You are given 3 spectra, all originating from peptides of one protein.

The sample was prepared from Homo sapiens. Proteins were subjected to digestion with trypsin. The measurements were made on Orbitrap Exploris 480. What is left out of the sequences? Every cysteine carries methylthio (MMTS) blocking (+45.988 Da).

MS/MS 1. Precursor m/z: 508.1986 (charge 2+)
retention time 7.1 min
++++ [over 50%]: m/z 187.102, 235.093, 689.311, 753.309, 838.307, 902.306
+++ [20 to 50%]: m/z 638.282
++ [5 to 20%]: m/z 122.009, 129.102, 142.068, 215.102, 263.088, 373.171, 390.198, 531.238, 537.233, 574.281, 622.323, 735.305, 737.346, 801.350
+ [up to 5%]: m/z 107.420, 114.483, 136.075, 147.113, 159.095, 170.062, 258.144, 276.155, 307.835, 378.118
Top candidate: LCDTM(ox)NEK (secure)
Identified fragments: y1-H2O = 129.102 | y1 = 147.113 | a2 = 235.093 | y2-H2O = 258.144 | b2 = 263.088 | y2 = 276.155 | y3-NH3 = 373.171 | b3 = 378.118 | y3 = 390.198 | y4 = 537.233 | y5-CH4SO = 574.281 | y5 = 638.282 | y6-CH4SO = 689.311 | y6-H2O = 735.305 | y6 = 753.309 | y7-CH4SO = 838.307 | y7 = 902.306

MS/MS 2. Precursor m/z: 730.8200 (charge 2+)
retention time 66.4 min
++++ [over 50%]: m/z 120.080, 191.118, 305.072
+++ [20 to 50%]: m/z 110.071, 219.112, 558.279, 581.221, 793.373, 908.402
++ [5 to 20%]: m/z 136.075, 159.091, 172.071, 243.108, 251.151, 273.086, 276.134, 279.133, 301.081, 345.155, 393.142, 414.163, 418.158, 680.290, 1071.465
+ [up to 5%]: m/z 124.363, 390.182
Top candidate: FAGNYDLVYLHC (secure)
Identified fragments: imm. H = 110.071 | imm. F = 120.080 | imm. Y = 136.075 | internal GN = 172.071 | a2 = 191.118 | b2 = 219.112 | internal AGN = 243.108 | internal LH = 251.151 | b3 = 276.134 | y2 = 305.072 | b4 = 390.182 | internal NYD = 393.142 | y3 = 418.158 | y4 = 581.221 | y5 = 680.290 | y6 = 793.373 | y7 = 908.402 | y8 = 1071.465

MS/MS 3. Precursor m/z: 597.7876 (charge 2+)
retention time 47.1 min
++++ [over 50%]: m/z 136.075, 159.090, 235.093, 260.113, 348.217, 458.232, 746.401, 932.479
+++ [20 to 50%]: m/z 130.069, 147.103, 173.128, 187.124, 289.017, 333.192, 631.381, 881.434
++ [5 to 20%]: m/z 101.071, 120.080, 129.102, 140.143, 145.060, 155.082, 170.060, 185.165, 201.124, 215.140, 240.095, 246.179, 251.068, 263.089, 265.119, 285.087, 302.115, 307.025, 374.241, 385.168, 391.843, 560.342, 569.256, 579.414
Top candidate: CLWDASVQVK (secure)
Identified fragments: imm. Q = 101.071 | y1-H2O = 129.102 | imm. W = 159.090 | a2 = 235.093 | y2 = 246.179 | b2 = 263.089 | internal WD = 302.115 | y3 = 374.241 | y8-NH3 2+ = 458.232 | y5 = 560.342 | y6 = 631.381 | y7 = 746.401 | y8 = 932.479

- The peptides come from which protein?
  Uromodulin (UMOD, P07911).

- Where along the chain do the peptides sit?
  CLWDASVQVK (256-265), FAGNYDLVYLHC (555-566), LCDTMNEK (570-577).

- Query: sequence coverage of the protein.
  30 of 640 residues covered (5%).